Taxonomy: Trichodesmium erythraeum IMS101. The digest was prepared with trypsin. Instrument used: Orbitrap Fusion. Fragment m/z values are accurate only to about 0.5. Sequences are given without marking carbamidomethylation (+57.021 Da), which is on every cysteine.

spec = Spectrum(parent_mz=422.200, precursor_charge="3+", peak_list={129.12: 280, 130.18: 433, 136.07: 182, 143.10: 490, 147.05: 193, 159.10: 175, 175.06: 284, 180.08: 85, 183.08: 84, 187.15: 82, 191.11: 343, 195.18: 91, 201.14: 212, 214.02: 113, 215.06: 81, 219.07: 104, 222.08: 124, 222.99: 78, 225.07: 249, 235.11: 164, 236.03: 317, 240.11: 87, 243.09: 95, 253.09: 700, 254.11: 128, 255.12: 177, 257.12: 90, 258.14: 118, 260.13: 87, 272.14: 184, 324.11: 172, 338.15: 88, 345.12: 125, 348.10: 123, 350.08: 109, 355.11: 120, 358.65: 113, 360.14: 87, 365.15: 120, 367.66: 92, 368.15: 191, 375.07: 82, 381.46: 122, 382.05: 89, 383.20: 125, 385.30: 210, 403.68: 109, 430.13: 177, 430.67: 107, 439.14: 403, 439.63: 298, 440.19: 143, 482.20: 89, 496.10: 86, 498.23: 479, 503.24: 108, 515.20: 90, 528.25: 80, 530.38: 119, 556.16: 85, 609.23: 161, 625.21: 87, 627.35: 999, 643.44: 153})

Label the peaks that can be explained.
147.05: y1 +K
503.24: y4 +DLQ
253.09: b2 +DH
625.21: b4 +WW
235.11: b2-H2O
225.07: a2
439.14: b3 or b6 2+
159.10: immonium W

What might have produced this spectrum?
#1 DHWWHDLQK	almost certain, 99%

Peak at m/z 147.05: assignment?
The ion y1 gives the peak at m/z 147.05; it corresponds to the last residue (K), charge 1+.

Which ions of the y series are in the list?
y1 and y4.

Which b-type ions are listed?
b2 and b4.